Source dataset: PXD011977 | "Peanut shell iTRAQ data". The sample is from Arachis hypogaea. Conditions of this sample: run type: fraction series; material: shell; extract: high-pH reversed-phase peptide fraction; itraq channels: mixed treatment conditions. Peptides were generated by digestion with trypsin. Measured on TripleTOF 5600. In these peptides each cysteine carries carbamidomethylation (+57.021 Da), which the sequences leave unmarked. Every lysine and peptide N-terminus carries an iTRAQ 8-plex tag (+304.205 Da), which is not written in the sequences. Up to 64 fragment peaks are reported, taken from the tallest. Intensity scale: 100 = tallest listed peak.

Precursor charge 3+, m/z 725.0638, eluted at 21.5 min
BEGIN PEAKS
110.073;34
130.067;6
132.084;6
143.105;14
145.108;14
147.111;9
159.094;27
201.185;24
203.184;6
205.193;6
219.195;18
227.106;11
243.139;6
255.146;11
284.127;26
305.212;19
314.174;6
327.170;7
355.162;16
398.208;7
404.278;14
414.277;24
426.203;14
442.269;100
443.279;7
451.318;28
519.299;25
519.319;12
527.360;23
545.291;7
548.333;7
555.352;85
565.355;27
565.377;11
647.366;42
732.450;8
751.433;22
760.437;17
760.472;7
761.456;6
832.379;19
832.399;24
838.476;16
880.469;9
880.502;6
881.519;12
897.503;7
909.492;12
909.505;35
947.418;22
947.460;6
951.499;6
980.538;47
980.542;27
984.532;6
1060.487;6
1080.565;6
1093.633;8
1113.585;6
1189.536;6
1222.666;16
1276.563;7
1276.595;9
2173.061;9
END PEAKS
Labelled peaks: b(1) at 442.269, b(2) at 555.352, b(10)^2 at 647.366, b(6) at 909.505, immonium H at 110.073, y(1) at 451.318, y(2) at 565.355, b(7) at 980.542, immonium W at 159.094, a(1) at 414.277, a(2) at 527.360, y(3) at 751.433, whole tag at 305.212, int. PEGA at 355.162, b(5) at 838.476, b(9) at 1222.666, y(4) at 880.469, b(8) at 1093.633, y(2)-NH3 at 548.333, y(6) at 1080.565
Candidates, best first:
#1 HIPEGAALEAEWNK (99%)
Modifications: only the fixed ones
Molecular formula: C84[13C]14H153N25[15N]2O28
Monoisotopic mass: 2172.1789 Da
Precursor mass error: -4.3 ppm
Matched intensity: 53%
Bonds covered: 11 of 13
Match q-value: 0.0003
Measured neutral mass: 2172.170 Da
Order not fixed by the main ion series: P3-G5